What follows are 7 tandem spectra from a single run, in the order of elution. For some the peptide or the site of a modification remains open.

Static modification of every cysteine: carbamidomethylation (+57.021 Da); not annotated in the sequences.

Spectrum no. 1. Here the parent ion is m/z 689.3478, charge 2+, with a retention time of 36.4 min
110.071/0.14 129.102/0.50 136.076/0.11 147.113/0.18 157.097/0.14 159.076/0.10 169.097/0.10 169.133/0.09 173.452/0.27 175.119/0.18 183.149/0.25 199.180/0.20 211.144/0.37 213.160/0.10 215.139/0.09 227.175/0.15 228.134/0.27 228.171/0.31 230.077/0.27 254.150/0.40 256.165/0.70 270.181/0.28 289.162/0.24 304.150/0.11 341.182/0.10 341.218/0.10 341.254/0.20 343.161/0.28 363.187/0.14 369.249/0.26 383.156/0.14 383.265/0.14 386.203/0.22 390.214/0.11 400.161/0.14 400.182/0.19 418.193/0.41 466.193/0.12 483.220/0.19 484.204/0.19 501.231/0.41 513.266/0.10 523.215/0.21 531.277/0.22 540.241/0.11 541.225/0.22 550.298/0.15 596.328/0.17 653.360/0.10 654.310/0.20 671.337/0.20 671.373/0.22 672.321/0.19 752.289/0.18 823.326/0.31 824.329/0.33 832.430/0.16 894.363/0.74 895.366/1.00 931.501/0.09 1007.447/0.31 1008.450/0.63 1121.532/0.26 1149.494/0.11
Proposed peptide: VGVLIAANCDSEK via the M+2 peak
Conf.: very likely
PTMs: only the fixed ones
Protein's organism: Sulfurospirillum multivorans
Peak annotations: a2 = 129.102; y1 = 147.113; b2 = 157.097; a3 = 228.171; b3 = 256.165; internal GVL = 270.181; a4 = 341.254; y3 = 363.187; b4 = 369.249; internal GVLI = 383.265; y6 = 752.289; y7 = 823.326; y7 isotope = 824.329; y8 = 894.363; y8 isotope = 895.366; y9 = 1007.447; y9 isotope = 1008.450

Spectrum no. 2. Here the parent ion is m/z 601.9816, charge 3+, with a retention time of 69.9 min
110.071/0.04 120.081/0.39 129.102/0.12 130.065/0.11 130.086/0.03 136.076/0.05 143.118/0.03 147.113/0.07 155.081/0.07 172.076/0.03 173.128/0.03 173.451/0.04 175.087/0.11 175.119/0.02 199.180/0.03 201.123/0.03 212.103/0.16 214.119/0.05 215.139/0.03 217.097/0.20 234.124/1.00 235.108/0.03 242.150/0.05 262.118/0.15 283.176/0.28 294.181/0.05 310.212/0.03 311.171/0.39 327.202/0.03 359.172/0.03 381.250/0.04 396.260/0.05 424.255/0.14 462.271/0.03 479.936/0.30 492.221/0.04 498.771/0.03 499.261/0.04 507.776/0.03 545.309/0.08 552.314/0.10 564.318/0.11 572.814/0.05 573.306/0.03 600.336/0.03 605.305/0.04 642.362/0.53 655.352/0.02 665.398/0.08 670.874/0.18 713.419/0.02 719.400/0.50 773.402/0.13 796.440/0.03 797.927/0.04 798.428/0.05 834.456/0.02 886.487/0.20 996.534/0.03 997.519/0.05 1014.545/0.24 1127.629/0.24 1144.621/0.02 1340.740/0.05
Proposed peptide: unassigned

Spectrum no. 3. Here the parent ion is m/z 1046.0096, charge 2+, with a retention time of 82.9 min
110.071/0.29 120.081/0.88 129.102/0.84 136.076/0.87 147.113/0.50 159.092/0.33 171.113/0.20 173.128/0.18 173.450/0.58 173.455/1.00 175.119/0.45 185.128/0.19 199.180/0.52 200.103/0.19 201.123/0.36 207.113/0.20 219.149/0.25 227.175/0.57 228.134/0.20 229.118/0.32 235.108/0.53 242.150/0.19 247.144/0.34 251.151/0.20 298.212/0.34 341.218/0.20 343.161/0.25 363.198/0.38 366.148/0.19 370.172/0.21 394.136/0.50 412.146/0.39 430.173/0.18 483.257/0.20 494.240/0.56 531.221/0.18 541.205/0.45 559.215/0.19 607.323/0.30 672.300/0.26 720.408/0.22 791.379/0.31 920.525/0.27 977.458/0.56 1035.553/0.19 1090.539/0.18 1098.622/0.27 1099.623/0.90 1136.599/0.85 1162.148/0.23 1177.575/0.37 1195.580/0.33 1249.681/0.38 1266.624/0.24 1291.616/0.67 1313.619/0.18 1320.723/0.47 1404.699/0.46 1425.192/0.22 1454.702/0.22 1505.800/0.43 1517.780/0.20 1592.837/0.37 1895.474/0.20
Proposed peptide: EHGTFLLNSIWDADETIK via the M+2 peak
Conf.: very likely
PTMs: none
Protein's organism: Sulfurospirillum multivorans
Peak annotations: Imm-H = 110.071; Imm-F = 120.081; y1-H2O = 129.102; y1 = 147.113; Imm-W = 159.092; internal LLN = 341.218; y7 = 791.379; y8 = 977.458; y9 = 1090.539; y10 = 1177.575; y11 = 1291.616; y12 = 1404.699; y13 = 1517.780

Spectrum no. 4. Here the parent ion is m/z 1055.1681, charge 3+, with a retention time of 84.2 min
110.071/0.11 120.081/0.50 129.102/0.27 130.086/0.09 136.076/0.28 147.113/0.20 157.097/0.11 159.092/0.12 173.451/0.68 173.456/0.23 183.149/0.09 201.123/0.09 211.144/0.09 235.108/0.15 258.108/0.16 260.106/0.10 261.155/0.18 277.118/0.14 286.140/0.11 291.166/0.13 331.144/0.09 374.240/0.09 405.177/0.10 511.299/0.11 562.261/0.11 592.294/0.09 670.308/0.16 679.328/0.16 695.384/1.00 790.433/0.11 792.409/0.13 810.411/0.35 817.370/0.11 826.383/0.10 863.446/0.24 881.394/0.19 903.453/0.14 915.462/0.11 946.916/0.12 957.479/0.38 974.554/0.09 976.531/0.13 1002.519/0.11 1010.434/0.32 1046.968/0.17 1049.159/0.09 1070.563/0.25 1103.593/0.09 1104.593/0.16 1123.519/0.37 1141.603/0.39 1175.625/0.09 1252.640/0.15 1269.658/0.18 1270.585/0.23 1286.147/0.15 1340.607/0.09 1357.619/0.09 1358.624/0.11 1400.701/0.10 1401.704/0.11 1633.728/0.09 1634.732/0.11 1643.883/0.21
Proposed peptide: LGWSHGDQEIFSFEQMQALFDPSHINK via the M+2 peak
Conf.: near certain
PTMs: none
Protein's organism: Sulfurospirillum multivorans
Peak annotations: Imm-H = 110.071; Imm-F = 120.081; y1-H2O = 129.102; y1-NH3 = 130.086; y1 = 147.113; Imm-W = 159.092; internal FS = 235.108; internal QE = 258.108; internal QM = 260.106; y2 = 261.155; internal FE = 277.118; internal MQA = 331.144; y3 = 374.240; internal FEQ = 405.177; y4 = 511.299; b10++ = 562.261; b12-H2O++ = 670.308; y6 = 695.384; y7 = 810.411; b14++ = 817.370; b8 = 881.394; b16++ = 946.916; y8 = 957.479; b9 = 1010.434; y9 = 1070.563; b10 = 1123.519; y10 = 1141.603; y11-NH3 = 1252.640; y11 = 1269.658; b11 = 1270.585; b12 = 1357.619; b12 isotope = 1358.624; y12 = 1400.701; y12 isotope = 1401.704; b14 = 1633.728; b14 isotope = 1634.732

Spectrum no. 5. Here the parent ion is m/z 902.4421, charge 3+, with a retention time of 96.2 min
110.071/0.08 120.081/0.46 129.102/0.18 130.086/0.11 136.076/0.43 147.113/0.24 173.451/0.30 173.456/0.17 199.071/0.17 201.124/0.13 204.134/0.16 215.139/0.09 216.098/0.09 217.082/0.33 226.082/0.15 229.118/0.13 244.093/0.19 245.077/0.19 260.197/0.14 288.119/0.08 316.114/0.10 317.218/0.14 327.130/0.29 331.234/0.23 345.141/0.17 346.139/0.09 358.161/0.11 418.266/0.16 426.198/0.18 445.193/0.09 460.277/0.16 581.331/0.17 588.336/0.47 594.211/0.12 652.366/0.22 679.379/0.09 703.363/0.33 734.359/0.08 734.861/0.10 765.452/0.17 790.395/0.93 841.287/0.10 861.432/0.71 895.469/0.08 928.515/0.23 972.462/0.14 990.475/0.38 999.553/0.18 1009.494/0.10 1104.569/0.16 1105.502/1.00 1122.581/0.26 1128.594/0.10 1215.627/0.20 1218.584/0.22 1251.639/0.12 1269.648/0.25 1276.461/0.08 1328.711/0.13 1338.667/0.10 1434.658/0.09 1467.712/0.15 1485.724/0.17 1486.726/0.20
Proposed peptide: ENTVSLLHDLFSEIDEASDGAEALK via the M+2 peak
Conf.: near certain
PTMs: none
Protein's organism: Sulfurospirillum multivorans
Peak annotations: Imm-H = 110.071; Imm-F = 120.081; y1-H2O = 129.102; y1-NH3 = 130.086; y1 = 147.113; internal SE-H2O = 199.071; internal TV = 201.124; a2 = 216.098; internal SE = 217.082; b2-H2O = 226.082; internal DL = 229.118; b2 = 244.093; internal DE = 245.077; y2 = 260.197; internal EAS = 288.119; internal DEA = 316.114; b3-H2O = 327.130; y3 = 331.234; b3 = 345.141; internal EID = 358.161; b4-H2O = 426.198; internal SEID = 445.193; y4 = 460.277; y6 = 588.336; y7 = 703.363; b13-H2O++ = 734.359; b13-H2O++ isotope = 734.861; y8 = 790.395; y9 = 861.432; y10-H2O = 972.462; y10 = 990.475; b9 = 1009.494; b10-H2O = 1104.569; y11 = 1105.502; b10 = 1122.581; y12 = 1218.584; b11-H2O = 1251.639; b11 = 1269.648; b12-H2O = 1338.667; y14 = 1434.658; b13-H2O = 1467.712; b13 = 1485.724; b13 isotope = 1486.726

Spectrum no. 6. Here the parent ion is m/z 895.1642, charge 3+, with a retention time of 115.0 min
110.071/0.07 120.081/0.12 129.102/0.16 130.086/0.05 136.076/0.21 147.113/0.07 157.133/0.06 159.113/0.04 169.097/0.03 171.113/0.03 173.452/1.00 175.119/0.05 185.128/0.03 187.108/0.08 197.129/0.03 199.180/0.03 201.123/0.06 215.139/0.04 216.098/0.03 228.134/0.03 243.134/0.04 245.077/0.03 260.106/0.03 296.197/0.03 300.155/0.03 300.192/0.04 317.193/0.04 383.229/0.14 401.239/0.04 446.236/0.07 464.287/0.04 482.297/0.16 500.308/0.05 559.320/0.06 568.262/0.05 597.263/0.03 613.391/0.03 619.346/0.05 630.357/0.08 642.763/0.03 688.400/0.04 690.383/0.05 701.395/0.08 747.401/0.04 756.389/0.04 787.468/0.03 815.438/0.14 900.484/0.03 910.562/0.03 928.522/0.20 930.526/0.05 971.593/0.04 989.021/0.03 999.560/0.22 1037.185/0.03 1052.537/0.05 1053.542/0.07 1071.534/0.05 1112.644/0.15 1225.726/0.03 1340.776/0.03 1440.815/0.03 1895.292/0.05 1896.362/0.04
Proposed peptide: SVLTVISDIADQTNLLALNAAIEAAR via the M+1 peak
Conf.: near certain
PTMs: none
Protein's organism: Sulfurospirillum multivorans
Peak annotations: a2 = 159.113; b2-H2O = 169.097; y1 = 175.119; b2 = 187.108; internal DIA = 300.155; b3 = 300.192; y3 = 317.193; b4-H2O = 383.229; b4 = 401.239; y4 = 446.236; b5-H2O = 482.297; b5 = 500.308; y5 = 559.320; b6 = 613.391; y6 = 630.357; y7 = 701.395; y11 = 1112.644; y12 = 1225.726; y14 = 1440.815

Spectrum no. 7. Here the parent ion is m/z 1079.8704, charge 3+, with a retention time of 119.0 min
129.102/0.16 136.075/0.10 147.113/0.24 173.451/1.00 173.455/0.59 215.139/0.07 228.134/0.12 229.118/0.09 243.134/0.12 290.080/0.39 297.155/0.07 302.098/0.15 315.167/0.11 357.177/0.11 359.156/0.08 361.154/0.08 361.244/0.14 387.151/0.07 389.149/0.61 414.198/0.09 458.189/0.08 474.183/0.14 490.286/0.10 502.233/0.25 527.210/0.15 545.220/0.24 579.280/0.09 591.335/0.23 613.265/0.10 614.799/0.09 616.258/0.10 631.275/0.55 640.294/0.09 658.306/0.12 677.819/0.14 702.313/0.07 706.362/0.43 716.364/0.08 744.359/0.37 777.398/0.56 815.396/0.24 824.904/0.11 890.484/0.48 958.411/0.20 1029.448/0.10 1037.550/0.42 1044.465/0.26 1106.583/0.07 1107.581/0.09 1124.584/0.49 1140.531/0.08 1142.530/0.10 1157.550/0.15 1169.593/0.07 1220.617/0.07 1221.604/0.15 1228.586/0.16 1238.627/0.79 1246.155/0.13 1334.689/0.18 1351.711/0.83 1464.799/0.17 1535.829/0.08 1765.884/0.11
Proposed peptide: CEVIEIANDLASGVDDAIINSFIADTETLK via the M+1 peak
Conf.: near certain
PTMs: only the fixed ones
Protein's organism: Sulfurospirillum multivorans
Peak annotations: y1-H2O = 129.102; y1 = 147.113; internal TL = 215.139; internal IN = 228.134; internal EV = 229.118; internal IE = 243.134; b2 = 290.080; internal INS-H2O = 297.155; internal DDA = 302.098; internal INS = 315.167; internal SGVD = 359.156; a3 = 361.154; y3 = 361.244; internal GVDD = 387.151; b3 = 389.149; internal IAND = 414.198; y4 = 490.286; b4 = 502.233; y5 = 591.335; b5-H2O = 613.265; b5 = 631.275; y6 = 706.362; a6 = 716.364; b6 = 744.359; y7 = 777.398; b7 = 815.396; y8 = 890.484; y9 = 1037.550; b9 = 1044.465; y10 = 1124.584; b10-NH3 = 1140.531; b10 = 1157.550; y11-H2O = 1220.617; y11-NH3 = 1221.604; b11 = 1228.586; y11 = 1238.627; y12-NH3 = 1334.689; y12 = 1351.711; y13 = 1464.799; y14 = 1535.829; y16 = 1765.884

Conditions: Species listed for the study: Sulfurospirillum multivorans and Sulfurospirillum cavolei NBRC 109482. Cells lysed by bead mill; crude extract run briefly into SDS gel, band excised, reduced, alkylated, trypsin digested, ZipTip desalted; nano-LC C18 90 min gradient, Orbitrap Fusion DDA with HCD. The sample: material: cells; extract: crude extract, short SDS gel cleanup. For digestion, trypsin was used. MS2 spectra: HCD, acquired on Orbitrap Fusion.